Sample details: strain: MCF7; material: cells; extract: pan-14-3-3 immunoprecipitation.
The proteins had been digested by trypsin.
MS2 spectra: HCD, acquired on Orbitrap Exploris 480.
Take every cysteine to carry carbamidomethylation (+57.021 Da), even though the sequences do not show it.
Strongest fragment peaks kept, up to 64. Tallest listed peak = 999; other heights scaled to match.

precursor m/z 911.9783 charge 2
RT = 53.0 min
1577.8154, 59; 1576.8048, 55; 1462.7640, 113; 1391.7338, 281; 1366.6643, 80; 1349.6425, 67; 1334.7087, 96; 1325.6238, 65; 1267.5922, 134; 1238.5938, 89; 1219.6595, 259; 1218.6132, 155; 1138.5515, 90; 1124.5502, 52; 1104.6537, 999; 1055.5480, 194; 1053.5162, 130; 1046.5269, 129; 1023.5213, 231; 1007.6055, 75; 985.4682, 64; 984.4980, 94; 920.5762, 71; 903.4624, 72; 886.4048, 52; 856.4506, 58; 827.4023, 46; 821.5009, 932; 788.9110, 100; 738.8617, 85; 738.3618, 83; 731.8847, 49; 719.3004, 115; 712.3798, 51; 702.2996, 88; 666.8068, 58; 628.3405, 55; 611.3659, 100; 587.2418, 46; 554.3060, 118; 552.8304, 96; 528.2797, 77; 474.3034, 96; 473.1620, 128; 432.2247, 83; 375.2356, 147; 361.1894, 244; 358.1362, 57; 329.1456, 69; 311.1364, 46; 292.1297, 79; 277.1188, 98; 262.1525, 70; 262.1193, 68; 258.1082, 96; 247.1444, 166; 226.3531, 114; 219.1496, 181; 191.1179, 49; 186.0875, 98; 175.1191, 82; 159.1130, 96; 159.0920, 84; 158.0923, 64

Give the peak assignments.
158.0923 is y1-17, 175.1191 is y1, 186.0875 is internal NA, 219.1496 is a2, 247.1444 is b2, 262.1193 is internal FN, 262.1525 is y2, 358.1362 is internal NAGD, 361.1894 is b3, 375.2356 is y3, 432.2247 is b4, 474.3034 is y4, 552.8304 is y10^2, 587.2418 is b6-17, 611.3659 is y5, 666.8068 is b13-17^2, 719.3004 is b7, 731.8847 is y14^2, 788.9110 is y15^2, 821.5009 is y7, 903.4624 is precursor-17^2, 920.5762 is y8, 1007.6055 is y9, 1104.6537 is y10, 1334.7087 is y12, 1349.6425 is b13, 1391.7338 is y13, 1462.7640 is y14, 1576.8048 is y15, 1577.8154 is y15+i

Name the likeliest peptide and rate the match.
VFNAGDDPSVPLHVLSR (confidence 0.99)

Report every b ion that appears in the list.
b2, b3, b4, b7 and b13.

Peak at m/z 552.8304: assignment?
The peak at m/z 552.8304 belongs to y10^2, i.e. the last 10 residues (PSVPLHVLSR), charge 2+.